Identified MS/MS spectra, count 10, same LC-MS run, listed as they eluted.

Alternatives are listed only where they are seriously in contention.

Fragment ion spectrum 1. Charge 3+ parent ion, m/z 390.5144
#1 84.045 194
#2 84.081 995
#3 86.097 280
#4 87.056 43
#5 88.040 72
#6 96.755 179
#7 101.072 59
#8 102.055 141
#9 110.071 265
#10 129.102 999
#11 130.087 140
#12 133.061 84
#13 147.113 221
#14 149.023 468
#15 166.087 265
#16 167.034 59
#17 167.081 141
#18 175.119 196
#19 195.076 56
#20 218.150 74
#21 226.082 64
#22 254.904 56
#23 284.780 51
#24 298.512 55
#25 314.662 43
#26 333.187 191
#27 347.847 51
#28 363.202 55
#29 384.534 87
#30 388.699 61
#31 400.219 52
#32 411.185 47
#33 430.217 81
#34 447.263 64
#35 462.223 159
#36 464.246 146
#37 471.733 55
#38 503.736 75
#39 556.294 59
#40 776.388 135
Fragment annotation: immonium E-H2O at 84.045, immonium K-NH3 at 84.081, immonium D at 88.040, immonium E at 102.055, y1 at 175.119, y3 at 333.187, y7++ at 388.699, y7 at 776.388
Leading candidate: VM[Oxidation]M[Oxidation]ADKETGR (confidence 0.90)
Elemental formula: C45H80N14O18S2
Share of listed intensity explained: 30%

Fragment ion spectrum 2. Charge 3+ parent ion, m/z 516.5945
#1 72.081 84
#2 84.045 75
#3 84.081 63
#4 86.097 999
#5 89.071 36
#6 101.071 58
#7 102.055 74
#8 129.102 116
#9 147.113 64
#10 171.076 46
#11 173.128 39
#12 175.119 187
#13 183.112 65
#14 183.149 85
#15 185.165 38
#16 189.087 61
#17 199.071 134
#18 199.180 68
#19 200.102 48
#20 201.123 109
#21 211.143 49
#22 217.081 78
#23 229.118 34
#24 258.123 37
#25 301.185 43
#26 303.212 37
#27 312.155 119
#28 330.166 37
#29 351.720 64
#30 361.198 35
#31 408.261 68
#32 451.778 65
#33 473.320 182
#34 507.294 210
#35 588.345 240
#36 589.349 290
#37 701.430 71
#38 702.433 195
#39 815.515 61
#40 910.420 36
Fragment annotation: immonium V at 72.081, immonium E-H2O at 84.045, immonium K-NH3 at 84.081, immonium L/I at 86.097, immonium Q at 101.071, a1 at 102.055, y1-H2O at 129.102, y1 at 147.113, a2 at 201.123, b2 at 229.118, y3 at 301.185, y8 at 910.420
Leading candidate: EVAQPLIDEDHPGK (confidence 0.90)
Elemental formula: C67H106N18O24
Share of listed intensity explained: 40%
Further peaks fit a co-eluting peptide: ESLIDGIKR, 2+, precursor 515.80. Ions: y1 at 175.119, b2 at 217.081, y2 at 303.212, b3 at 330.166, y4 at 473.320, y5 at 588.345, y6 at 701.430

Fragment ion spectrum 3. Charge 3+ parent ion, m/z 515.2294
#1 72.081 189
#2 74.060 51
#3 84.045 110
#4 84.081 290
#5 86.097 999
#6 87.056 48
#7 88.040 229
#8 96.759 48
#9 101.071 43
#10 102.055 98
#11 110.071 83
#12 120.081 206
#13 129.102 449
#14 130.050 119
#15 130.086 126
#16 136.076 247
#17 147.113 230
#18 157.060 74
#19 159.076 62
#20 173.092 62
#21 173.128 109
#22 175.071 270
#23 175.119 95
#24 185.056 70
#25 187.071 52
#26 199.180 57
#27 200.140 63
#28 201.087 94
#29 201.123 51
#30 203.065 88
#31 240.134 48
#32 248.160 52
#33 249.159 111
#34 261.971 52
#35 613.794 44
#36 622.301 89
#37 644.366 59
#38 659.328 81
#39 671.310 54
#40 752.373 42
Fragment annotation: y1++ at 74.060, immonium E-H2O at 84.045, immonium K-NH3 at 84.081, a1 at 88.040, immonium E at 102.055, immonium F at 120.081, y1-H2O at 129.102, y1-NH3 at 130.086, y1 at 147.113, a2 at 175.071, b2-H2O at 185.056, b2 at 203.065, y2 at 248.160, y10++ at 613.794, y5 at 622.301, y11++ at 671.310
Leading candidate: DSDAEEFKGWMTK (confidence 0.90)
Elemental formula: C67H98N16O24S
Share of listed intensity explained: 46%

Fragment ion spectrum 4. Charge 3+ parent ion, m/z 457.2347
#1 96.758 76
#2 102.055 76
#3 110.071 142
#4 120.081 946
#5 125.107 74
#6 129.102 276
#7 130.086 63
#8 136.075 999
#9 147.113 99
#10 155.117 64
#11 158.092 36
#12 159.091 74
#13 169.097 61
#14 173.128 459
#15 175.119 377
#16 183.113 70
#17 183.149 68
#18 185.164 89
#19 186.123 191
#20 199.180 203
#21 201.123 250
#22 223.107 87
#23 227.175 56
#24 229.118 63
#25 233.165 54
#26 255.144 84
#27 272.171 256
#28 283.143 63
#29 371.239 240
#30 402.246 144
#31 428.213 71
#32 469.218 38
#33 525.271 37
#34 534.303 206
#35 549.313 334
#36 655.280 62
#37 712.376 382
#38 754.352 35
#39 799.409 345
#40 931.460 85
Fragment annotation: immonium F at 120.081, immonium Y at 136.075, y1-NH3 at 158.092, y1 at 175.119, y3++ at 186.123, y2-NH3 at 255.144, y2 at 272.171, y3 at 371.239, b4 at 428.213, y4 at 534.303
Leading candidate: KSPDFNFYVPR (confidence 0.99)
Elemental formula: C65H92N16O17
Share of listed intensity explained: 46%
Further peaks fit a co-eluting peptide: LSYFNLR, 2+, precursor 456.75. Ions: b2 at 201.123, y3 at 402.246, y4 at 549.313, y5 at 712.376, y6 at 799.409

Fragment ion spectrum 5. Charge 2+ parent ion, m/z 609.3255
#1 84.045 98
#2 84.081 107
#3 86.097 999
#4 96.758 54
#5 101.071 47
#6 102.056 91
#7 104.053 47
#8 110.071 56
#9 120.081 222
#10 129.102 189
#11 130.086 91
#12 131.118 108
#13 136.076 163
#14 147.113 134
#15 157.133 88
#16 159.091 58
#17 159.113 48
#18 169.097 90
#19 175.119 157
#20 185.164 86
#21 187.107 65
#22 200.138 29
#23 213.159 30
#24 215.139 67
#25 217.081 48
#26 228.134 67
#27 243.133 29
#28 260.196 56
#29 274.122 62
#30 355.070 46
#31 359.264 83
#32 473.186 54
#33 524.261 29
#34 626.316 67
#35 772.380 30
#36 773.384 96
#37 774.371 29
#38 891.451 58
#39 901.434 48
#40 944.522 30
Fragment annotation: immonium E-H2O at 84.045, immonium K-NH3 at 84.081, immonium L/I at 86.097, immonium E at 102.056, y1-H2O at 129.102, y1-NH3 at 130.086, y1 at 147.113, y2 at 260.196, b2 at 274.122, y3 at 359.264, int. DDEL at 473.186, y8 at 944.522
Leading candidate: IC[Carbamidomethyl]DDELIVIK (confidence 0.90)
Elemental formula: C53H92N12O18S
Share of listed intensity explained: 50%

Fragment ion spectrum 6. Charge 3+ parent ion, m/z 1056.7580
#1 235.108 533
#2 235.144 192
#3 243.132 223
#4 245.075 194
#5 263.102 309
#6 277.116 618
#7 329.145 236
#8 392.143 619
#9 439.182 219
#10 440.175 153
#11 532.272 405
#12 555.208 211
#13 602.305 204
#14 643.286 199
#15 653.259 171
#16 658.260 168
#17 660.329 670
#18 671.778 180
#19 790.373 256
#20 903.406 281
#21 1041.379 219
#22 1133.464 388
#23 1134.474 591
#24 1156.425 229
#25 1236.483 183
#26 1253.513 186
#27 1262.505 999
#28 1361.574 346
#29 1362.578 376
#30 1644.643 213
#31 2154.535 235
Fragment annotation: y2-H2O at 243.132, int. NVD at 329.145, int. DFE at 392.143, int. PPED at 439.182, y4 at 532.272, int. DFEY at 555.208, y5 at 660.329, y7 at 903.406, y9 at 1133.464, b12-NH3 at 1236.483, y10 at 1262.505, y11 at 1361.574, y11 isotope at 1362.578, b15 at 1644.643
Leading candidate: EGGPPEDDNENVDFEYVEDDNEQRDEL (confidence 0.90)
Elemental formula: C130H186N34O59
Share of listed intensity explained: 54%

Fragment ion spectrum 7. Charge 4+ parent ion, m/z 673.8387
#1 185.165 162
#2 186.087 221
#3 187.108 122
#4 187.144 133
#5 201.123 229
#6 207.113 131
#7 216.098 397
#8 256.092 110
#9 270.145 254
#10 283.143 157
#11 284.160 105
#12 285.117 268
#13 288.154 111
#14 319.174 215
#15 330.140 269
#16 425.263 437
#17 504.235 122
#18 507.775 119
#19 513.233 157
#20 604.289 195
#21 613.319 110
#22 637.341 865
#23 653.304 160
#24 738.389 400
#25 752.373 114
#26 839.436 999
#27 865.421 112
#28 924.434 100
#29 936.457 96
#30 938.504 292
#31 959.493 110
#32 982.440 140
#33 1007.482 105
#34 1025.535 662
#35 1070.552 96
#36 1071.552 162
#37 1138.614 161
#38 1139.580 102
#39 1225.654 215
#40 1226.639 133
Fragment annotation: int. AN at 186.087, int. SV at 187.108, int. IS at 201.123, b3 at 216.098, int. SLS-H2O at 270.145, int. SLS at 288.154, y5++ at 319.174, b4 at 330.140, y3 at 425.263, y5 at 637.341, int. PAFHEA at 653.304, y6 at 738.389, y7 at 839.436, y8 at 938.504, b10 at 982.440, y9 at 1025.535, y10 at 1138.614, y11 at 1225.654
Leading candidate: SGANPAFHEAVGDTISLSVTTPDHLR (confidence 0.90)
Elemental formula: C116H182N34O40
Share of listed intensity explained: 68%

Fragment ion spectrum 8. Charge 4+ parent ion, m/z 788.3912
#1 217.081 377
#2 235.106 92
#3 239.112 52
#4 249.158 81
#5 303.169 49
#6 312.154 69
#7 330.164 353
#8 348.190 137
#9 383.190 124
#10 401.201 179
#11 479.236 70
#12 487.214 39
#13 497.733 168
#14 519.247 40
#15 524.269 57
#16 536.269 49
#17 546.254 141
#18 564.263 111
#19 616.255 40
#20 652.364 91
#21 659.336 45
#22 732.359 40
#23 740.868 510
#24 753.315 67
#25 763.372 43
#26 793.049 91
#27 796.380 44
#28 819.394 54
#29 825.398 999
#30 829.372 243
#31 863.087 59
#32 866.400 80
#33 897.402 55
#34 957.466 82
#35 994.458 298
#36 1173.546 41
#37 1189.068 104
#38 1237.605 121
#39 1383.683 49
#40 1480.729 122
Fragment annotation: b2 at 217.081, int. AY at 235.106, b3-H2O at 312.154, b3 at 330.164, int. LAY at 348.190, b4-H2O at 383.190, b4 at 401.201, y7++ at 479.236, int. PPYE at 487.214, int. PPLTD at 524.269, a5 at 536.269, b5-H2O at 546.254, b5 at 564.263, int. PPYEE at 616.255, int. PPLTDK at 652.364, b6-H2O at 659.336, y12-NH3++ at 732.359, y12++ at 740.868, int. PPYEEH at 753.315, y19+++ at 793.049, y13-NH3++ at 796.380, y20+++ at 825.398, y6 at 829.372, y21+++ at 863.087, y7 at 957.466, y9 at 1173.546, y19++ at 1189.068, y11 at 1383.683, y12 at 1480.729
Leading candidate: SELAYLPPYEEHLQPPLTDKPC[Carbamidomethyl]RPNW (confidence 0.90)
Elemental formula: C144H212N36O42S
Share of listed intensity explained: 81%

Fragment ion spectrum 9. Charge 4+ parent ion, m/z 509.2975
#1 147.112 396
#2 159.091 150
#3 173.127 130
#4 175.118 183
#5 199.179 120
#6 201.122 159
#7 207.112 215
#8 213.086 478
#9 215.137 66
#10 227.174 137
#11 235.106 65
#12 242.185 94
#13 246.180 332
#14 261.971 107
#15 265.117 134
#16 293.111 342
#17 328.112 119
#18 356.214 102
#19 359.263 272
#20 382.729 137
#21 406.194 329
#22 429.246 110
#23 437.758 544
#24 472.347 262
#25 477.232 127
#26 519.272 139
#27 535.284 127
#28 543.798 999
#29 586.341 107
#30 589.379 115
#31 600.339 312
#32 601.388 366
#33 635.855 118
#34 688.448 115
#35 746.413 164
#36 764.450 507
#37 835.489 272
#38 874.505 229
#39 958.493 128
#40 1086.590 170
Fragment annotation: y1 at 147.112, int. II-CO at 199.179, int. AY-CO at 207.112, int. DP at 213.086, int. II at 227.174, int. AY at 235.106, y2 at 246.180, int. YE-CO at 265.117, int. YE at 293.111, int. DPD at 328.112, int. EIL at 356.214, y3 at 359.263, y6++ at 382.729, int. YEI at 406.194, b8-NH3++ at 429.246, b8++ at 437.758, y4 at 472.347, int. IAYE at 477.232, b10-NH3++ at 535.284, b10++ at 543.798, b5 at 589.379, b11++ at 600.339, y5 at 601.388, b12++ at 635.855, b6 at 688.448, y6 at 764.450, y7 at 835.489, b8 at 874.505, b10 at 1086.590
Leading candidate: KPIIHVADPDIAYEILVK (confidence 0.99)
Elemental formula: C96H156N22O26
Share of listed intensity explained: 84%

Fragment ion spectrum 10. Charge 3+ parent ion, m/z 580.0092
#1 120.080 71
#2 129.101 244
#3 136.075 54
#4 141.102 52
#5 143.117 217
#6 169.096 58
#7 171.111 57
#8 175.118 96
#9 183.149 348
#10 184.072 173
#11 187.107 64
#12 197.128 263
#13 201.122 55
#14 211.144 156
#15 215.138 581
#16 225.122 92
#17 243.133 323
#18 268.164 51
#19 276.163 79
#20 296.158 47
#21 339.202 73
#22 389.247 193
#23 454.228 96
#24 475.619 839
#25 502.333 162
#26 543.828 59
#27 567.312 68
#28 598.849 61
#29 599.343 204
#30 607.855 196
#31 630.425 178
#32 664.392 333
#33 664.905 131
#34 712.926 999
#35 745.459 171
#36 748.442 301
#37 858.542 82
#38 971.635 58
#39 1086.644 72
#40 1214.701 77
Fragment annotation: int. AP-CO at 141.102, int. AP at 169.096, y1 at 175.118, int. PL-CO at 183.149, int. PL at 211.144, a2 at 215.138, b2-H2O at 225.122, b2 at 243.133, y2 at 276.163, b3-H2O at 296.158, int. PLQ at 339.202, y3 at 389.247, int. PLQD at 454.228, y12+++ at 475.619, y4 at 502.333, y9++ at 543.828, int. PLQDL at 567.312, y10-H2O++ at 598.849, y10-NH3++ at 599.343, y10++ at 607.855, y5 at 630.425, y11++ at 664.392, y12++ at 712.926, y6 at 745.459, y13++ at 748.442, y7 at 858.542, y8 at 971.635, y9 at 1086.644, y10 at 1214.701
Leading candidate: ELAPLQDLIDKLITR (confidence 0.99)
Elemental formula: C78H136N20O24
Share of listed intensity explained: 81%

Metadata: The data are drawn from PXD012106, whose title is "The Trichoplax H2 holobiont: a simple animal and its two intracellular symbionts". The sample was obtained from Trichoplax sp. H2. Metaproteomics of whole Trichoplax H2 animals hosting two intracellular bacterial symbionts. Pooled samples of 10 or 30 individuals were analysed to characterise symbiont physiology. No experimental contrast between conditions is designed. The sample: material: whole animals. Digested with trypsin. Instrument: Q Exactive, HCD.